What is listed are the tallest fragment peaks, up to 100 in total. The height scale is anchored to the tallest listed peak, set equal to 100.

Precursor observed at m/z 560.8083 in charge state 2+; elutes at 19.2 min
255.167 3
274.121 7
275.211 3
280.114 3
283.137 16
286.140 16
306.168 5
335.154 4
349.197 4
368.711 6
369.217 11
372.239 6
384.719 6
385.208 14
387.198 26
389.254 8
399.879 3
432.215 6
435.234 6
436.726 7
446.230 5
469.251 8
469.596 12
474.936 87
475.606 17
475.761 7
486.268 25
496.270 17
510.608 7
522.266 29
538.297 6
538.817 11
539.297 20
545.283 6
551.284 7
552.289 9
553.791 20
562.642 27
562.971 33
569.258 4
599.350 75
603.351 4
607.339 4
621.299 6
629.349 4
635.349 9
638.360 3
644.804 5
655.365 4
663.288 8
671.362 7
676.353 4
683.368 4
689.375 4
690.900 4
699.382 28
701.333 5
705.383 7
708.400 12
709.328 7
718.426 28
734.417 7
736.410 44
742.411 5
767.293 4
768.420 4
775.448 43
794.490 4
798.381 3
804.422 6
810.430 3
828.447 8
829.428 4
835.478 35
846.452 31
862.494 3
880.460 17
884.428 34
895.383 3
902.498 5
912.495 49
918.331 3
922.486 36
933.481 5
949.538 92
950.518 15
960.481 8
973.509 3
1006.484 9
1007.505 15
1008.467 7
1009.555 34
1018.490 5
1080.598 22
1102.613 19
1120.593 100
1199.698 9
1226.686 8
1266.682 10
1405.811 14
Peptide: (+57.02)-IDVHLVPDR, 75%
Neutral mass: 1119.602 Da
Peak labels: 286.14 b2 | 368.71 y6++ | 385.21 b3 | 387.20 y3 | 475.76 y8++ | 486.27 y4 | 522.27 b4 | 552.29 parent-NH3++ | 599.35 y5 | 635.35 b5 | 734.42 b6 | 736.41 y6 | 835.48 y7 | 933.48 y8-NH3

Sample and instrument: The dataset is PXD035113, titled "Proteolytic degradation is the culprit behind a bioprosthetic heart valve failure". The sample was taken from Homo sapiens. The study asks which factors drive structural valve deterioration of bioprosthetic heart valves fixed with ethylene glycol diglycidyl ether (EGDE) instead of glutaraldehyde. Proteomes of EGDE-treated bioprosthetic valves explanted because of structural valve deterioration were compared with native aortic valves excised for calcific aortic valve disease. The protease here was trypsin. MS/MS acquired on maXis.